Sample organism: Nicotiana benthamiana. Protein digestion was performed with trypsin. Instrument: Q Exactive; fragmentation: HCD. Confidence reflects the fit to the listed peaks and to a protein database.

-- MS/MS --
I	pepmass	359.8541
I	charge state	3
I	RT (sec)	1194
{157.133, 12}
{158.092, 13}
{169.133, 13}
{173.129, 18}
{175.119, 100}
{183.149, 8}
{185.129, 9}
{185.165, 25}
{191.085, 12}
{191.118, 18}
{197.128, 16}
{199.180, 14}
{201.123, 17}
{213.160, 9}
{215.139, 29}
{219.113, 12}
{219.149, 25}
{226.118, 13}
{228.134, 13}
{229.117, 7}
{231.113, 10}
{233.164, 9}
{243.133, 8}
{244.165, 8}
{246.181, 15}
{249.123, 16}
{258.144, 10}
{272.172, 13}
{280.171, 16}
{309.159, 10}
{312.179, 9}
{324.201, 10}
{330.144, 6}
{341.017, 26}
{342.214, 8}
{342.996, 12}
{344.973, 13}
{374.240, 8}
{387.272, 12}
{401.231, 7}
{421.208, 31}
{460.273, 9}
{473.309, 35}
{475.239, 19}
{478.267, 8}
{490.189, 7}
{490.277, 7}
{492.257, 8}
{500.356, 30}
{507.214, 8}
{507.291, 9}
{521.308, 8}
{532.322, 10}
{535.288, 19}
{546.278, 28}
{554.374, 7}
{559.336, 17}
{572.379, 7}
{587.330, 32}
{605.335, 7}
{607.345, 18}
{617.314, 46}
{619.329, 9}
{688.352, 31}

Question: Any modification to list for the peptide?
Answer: Nope.

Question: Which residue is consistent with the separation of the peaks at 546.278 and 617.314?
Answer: The separation is 71.036, consistent with alanine (A) at residue mass 71.037.

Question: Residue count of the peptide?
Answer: Residues: 9.

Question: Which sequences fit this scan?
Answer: LEFAAAYHR
Reliability: very high

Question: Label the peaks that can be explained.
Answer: 175.119 y1, 617.314 y5, 688.352 y6, 215.139 a2, 546.278 y4, 475.239 y3, 158.092 y1-17, 309.159 y5^2, 312.179 y2, 243.133 b2

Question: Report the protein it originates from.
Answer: leucine--tRNA ligase (LOC104232788, A0A1U7X3U9, Nicotiana sylvestris), residues 71 to 79 (not unique: other genes encoding it, 5).

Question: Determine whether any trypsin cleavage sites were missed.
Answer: Count: 0.

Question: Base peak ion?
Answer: The peak at m/z 175.119 is the ion y1, which here means the last residue (R), charge 1+.

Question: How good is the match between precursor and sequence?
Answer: Theoretical m/z 359.8541; mass error +0.1 ppm.